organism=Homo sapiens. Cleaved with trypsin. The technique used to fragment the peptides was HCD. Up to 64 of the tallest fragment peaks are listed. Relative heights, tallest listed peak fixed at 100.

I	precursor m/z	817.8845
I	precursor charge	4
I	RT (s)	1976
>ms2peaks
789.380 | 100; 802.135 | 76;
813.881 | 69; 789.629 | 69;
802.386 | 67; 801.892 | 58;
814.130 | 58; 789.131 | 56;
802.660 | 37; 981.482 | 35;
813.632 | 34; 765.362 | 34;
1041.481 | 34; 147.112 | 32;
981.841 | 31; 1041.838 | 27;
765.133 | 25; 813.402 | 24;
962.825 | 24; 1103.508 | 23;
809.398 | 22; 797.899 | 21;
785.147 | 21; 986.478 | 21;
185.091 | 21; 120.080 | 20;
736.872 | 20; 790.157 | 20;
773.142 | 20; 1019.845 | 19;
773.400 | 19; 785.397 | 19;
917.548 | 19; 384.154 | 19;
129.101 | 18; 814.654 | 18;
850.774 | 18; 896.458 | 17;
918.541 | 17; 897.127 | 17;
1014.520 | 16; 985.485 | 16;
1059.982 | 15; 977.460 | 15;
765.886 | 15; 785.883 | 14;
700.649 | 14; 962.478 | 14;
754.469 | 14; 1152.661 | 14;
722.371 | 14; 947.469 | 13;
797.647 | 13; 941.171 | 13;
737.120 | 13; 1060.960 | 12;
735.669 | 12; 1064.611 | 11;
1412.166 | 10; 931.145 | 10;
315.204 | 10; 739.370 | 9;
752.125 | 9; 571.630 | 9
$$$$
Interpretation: DPNGPTHSSTLFVRDDGSSM(ox)SFYVRPSPAK
How sure: very likely
Chemical formula: C141H214N40O48S
Explained intensity: 30%
Backbone bonds with an ion: 9 of 29
Stretches of unproven order: D1-N3, P5-T6, H7-D16, S18-S21, F22-Y23, V24-S27, P28-A29
Peak assignments: y15-H2O++ 813.881, parent-CH4SO++++ 801.892, y27+++ 981.482, parent-NH3++++ 813.632, y14++ 765.362, b29+++ 1041.481, y1 147.112, parent-H2O++++ 813.402, a2 185.091, F immonium 120.080, y13++ 736.872, b4 384.154, y24+++ 896.458, y26+++ 962.478, y7 754.469, b21+++ 735.669, y9 1064.611, y3 315.204